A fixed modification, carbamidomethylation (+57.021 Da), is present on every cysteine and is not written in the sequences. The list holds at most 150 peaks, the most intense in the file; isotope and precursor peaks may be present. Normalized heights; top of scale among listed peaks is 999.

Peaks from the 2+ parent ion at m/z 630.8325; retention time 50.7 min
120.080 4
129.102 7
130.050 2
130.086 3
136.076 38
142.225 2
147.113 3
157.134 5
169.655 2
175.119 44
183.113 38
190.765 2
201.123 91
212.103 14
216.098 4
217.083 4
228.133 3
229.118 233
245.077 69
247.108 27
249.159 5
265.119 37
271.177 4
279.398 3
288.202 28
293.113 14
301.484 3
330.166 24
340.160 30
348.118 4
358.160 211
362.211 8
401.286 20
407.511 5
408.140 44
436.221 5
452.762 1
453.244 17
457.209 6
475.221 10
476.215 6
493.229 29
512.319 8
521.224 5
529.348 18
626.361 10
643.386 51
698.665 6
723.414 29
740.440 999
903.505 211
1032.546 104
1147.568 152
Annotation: 175.119: y1 | 288.202: y2 | 401.286: y3 | 529.348: y4 | 643.386: y5 | 740.440: y6 | 903.505: y7 | 1032.546: y8 | 1147.568: y9 | 229.118: b2 | 358.160: b3 | 521.224: b4 | 271.177: y2-NH3 | 512.319: y4-NH3 | 626.361: y5-NH3 | 723.414: y6-NH3 | 362.211: y6-NH3++ | 201.123: a2 | 330.166: a3 | 493.229: a4 | 212.103: internal-PN | 217.083: internal-DE-CO | 245.077: internal-DE | 265.119: internal-EY-CO | 293.113: internal-EY | 340.160: internal-PNQ | 408.140: internal-DEY | 453.244: internal-PNQL | 136.076: immonium Y
Best candidate: IDEYPNQLLR (confidence 99%)
Calculated monoisotopic mass: 1259.6510 Da
Precursor error: -0.4 ppm
Share of listed intensity explained: 94%
Bonds covered: 9 of 9
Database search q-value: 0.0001
Species: Plasmodium falciparum
Precursor neutral mass: 1259.650 Da

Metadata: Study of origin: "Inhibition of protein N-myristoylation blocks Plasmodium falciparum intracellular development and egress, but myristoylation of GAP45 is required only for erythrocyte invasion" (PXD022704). Origin (species): Plasmodium falciparum 3D7. Recorded for this sample: strain: 3D7; material: schizont-stage parasites (saponin-lysed infected erythrocytes); treatment: vehicle (DMSO); time: 11 hours labelling, 34 to 45 hours post-invasion; medium: RPMI 1640 with Albumax II; extract: YnMyr-labelled proteins, neutravidin enriched. The peptides come from proteins digested with trypsin. These spectra were measured on Q Exactive.